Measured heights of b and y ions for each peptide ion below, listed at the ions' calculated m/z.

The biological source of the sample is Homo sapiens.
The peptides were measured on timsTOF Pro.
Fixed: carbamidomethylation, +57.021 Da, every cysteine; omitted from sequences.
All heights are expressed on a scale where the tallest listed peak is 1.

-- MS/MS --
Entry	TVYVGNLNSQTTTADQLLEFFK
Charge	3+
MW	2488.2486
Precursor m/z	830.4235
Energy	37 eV
m/z (Th),height,ion
201.12,0.591,b2
294.18,0.530,y2
364.19,0.896,b3
441.25,0.339,y3
462.76,0.322,y7++
463.26,0.739,b4
520.28,0.626,b5
570.29,1.000,y4
606.32,0.635,y10++
634.32,0.322,b6
656.84,0.644,y11++
683.38,0.426,y5
747.40,0.443,b7
796.46,0.609,y6
814.91,0.383,y14++
861.45,0.130,b8
924.52,0.461,y7
948.48,0.678,b9
985.50,0.748,y17++
1039.55,0.348,y8
1063.54,0.087,y19++
1076.54,0.365,b10
1110.58,0.478,y9
1145.07,0.617,y20++
1177.58,0.409,b11
1194.61,0.530,y21++
1211.63,0.478,y10
1278.63,0.226,b12
1312.68,0.461,y11
1413.73,0.130,y12

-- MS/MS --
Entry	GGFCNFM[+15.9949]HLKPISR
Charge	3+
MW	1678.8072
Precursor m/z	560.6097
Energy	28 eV
m/z (Th),height,ion
236.65,0.203,y4++
262.12,0.281,b3
357.24,0.321,y6++
375.24,0.314,y3
422.15,0.297,b4
425.77,0.291,y7++
472.29,1.000,y4
499.28,0.291,y8++
536.19,0.101,b5
572.82,0.514,y9++
600.38,0.561,y5
629.84,0.848,y10++
683.26,0.037,b6
709.84,0.294,b12++
709.86,0.720,y11++
713.47,0.372,y6
783.39,0.216,y12++
850.53,0.284,y7
997.56,0.162,y8

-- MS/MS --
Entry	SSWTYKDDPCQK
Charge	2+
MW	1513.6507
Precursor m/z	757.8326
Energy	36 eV
m/z (Th),height,ion
361.15,1.000,b3
462.20,0.443,b4
532.25,0.943,y4
762.31,0.648,y6
890.40,0.511,y7
983.41,0.284,b8
1053.47,0.466,y8
1154.51,0.227,y9

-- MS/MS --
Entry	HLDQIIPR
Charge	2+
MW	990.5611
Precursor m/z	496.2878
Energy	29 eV
m/z (Th),height,ion
251.15,0.122,b2
272.17,0.133,y2
366.18,0.144,b3
385.26,0.120,y3
494.24,0.570,b4
498.34,0.183,y4
607.32,0.144,b5
626.40,0.792,y5
720.40,0.063,b6
741.43,1.000,y6
817.46,0.055,b7
854.51,0.373,y7

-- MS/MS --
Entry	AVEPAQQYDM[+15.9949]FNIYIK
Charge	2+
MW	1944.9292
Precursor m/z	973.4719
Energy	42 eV
m/z (Th),height,ion
300.16,0.645,b3
397.21,0.442,b4
423.26,1.000,y3
468.25,0.326,b5
536.34,0.543,y4
596.30,0.558,b6
650.39,0.587,y5
724.36,0.493,b7
797.46,0.609,y6
887.43,0.384,b8
944.49,0.304,y7
1002.45,0.181,b9
1059.52,0.246,y8
1222.58,0.326,y9
1350.64,0.370,y10
1523.68,0.217,b13

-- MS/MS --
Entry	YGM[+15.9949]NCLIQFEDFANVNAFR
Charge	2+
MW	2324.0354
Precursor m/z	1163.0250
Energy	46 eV
m/z (Th),height,ion
322.19,0.571,y2
368.13,0.818,b3
393.22,0.571,y3
482.17,0.130,b4
507.27,0.662,y4
606.34,1.000,y5
642.20,0.766,b5
720.38,0.351,y6
755.29,0.480,b6
791.42,0.779,y7
868.37,0.909,b7
938.48,0.442,y8
996.43,0.844,b8
1053.51,0.714,y9
1143.50,0.364,b9
1182.55,0.506,y10
1272.54,0.559,b10
1329.62,0.727,y11
1387.57,0.935,b11
1457.68,0.364,y12
1570.76,0.130,y13

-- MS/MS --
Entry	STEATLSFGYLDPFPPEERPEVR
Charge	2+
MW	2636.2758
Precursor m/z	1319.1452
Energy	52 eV
m/z (Th),height,ion
500.28,0.565,y4
690.33,0.957,b7
785.43,1.000,y6
1285.59,0.652,b12
1352.70,0.891,y11

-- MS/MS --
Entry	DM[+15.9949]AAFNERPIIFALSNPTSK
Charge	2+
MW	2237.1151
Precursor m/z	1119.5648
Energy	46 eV
m/z (Th),height,ion
405.14,0.769,b4
432.25,1.000,y4
546.29,0.756,y5
633.32,0.846,y6
746.40,0.500,y7
817.44,0.782,y8
951.40,0.705,b8
1161.54,0.128,b10
1274.62,0.321,b11
1492.73,0.410,b13
1572.87,0.603,y14

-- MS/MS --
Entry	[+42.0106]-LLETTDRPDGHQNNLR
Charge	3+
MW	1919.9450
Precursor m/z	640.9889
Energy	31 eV
m/z (Th),height,ion
258.65,0.336,y4++
288.20,0.206,y2
391.21,0.109,y6++
398.23,0.210,b3
402.25,0.307,y3
419.72,0.273,y7++
499.28,0.181,b4
516.29,0.231,y4
525.76,0.525,y9++
603.81,0.424,y10++
644.35,0.328,y5
661.32,0.269,y11++
703.34,0.223,b12++
711.85,0.391,y12++
762.37,0.424,y13++
781.41,0.353,y6
817.38,0.256,b14++
826.89,1.000,y14++
838.43,0.336,y7
873.92,0.126,b15++
883.43,0.416,y15++
953.45,0.168,y8
1050.51,0.126,y9
1083.53,0.235,b9
1140.55,0.097,b10

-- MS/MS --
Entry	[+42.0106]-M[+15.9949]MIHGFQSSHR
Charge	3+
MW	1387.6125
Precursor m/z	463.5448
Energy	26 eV
m/z (Th),height,ion
312.18,0.199,y2
321.09,0.296,b2
399.21,0.279,y3
409.70,0.376,y7++
478.23,1.000,y8++
486.24,0.561,y4
534.77,0.237,y9++
600.29,0.223,y10++
614.30,0.296,y5
628.26,0.185,b5
761.37,0.167,y6
775.33,0.077,b6
818.39,0.352,y7
955.45,0.247,y8